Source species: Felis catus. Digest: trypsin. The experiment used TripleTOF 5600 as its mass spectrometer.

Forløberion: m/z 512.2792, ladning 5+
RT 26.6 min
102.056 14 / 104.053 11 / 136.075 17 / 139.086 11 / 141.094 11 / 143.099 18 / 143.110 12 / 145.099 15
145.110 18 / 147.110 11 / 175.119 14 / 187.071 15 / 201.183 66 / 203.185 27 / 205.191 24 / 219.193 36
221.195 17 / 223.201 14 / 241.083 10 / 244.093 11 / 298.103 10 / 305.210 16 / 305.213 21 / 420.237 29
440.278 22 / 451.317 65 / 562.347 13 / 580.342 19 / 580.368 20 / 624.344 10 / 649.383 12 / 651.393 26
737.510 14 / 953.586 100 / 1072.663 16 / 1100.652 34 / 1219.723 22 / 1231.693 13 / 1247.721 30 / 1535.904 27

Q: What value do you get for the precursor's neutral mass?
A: The value is 2556.360 Da, the product of (m/z − 1.00728) and 5.

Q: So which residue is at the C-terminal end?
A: Lysine, written K.

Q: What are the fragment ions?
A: 451.317: y1 +K[+304.2054], 651.393: y3 +AE, 737.510: b1 +[+304.2054]-K[+304.2054], 953.586: b3 +TD, 1100.652: b4 +F, 1247.721: b5 +F, 562.347: y2-H2O, 1072.663: a4, 1219.723: a5, 244.093: int GGE, 102.056: imm E, 104.053: imm M, 305.213: tag ion

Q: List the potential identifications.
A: [+304.2054]-K[+304.2054]TDFFVGGEEGMAEK[+304.2054] (almost certain)

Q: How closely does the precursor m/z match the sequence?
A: m/z (calc) = 512.2805; error = -2.6 ppm.